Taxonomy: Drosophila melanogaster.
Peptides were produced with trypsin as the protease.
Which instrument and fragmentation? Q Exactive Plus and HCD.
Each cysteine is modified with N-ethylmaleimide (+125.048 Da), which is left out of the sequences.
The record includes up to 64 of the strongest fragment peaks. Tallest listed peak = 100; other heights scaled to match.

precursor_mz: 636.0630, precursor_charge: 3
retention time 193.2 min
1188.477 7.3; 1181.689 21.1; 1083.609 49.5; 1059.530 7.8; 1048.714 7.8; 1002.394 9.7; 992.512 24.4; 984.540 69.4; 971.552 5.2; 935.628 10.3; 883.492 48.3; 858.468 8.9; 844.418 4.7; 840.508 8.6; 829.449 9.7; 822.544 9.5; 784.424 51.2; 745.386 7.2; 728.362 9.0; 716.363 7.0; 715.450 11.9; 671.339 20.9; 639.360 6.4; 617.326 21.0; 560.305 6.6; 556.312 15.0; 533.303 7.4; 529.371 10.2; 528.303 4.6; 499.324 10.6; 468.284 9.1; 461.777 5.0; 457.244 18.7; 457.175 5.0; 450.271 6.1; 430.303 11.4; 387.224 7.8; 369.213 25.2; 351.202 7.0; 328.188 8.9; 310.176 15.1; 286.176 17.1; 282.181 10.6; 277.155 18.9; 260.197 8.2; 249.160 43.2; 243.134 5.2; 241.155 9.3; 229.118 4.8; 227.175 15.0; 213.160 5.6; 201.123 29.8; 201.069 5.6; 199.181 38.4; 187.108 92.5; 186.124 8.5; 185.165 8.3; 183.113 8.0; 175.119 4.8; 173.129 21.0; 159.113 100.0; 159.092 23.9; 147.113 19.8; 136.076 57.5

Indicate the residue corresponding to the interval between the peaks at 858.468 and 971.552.
Taking the difference yields 113.084, in agreement with leucine or isoleucine (L/I), residue mass 113.084.

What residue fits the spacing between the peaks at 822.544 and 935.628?
The gap equals 113.084 and corresponds to leucine or isoleucine (L/I), which has a residue mass of 113.084.

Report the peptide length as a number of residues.
19 amino acid residues.

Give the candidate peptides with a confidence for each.
IISIGKLPILLQGPTSAGK, probability 99%

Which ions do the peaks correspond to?
147.11 -> y1, 560.31 -> y6, 617.33 -> y7, 745.39 -> y8, 858.47 -> y9, 971.55 -> y10, 1181.69 -> y12, 840.51 -> y17++, 227.18 -> b2, 822.54 -> b8, 935.63 -> b9, 1048.71 -> b10, 186.12 -> y2-H2O, 187.11 -> y2-NH3, 728.36 -> y8-NH3, 199.18 -> a2

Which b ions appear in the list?
b2, b8, b9 and b10.

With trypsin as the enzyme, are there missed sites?
Yes: after K6 (1 in all).

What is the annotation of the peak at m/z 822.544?
The peak at m/z 822.544 is the ion b8, which here means the first 8 residues (IISIGKLP), charge 1+.

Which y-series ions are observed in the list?
y1, y6, y7, y8, y9, y10, y12 and y17.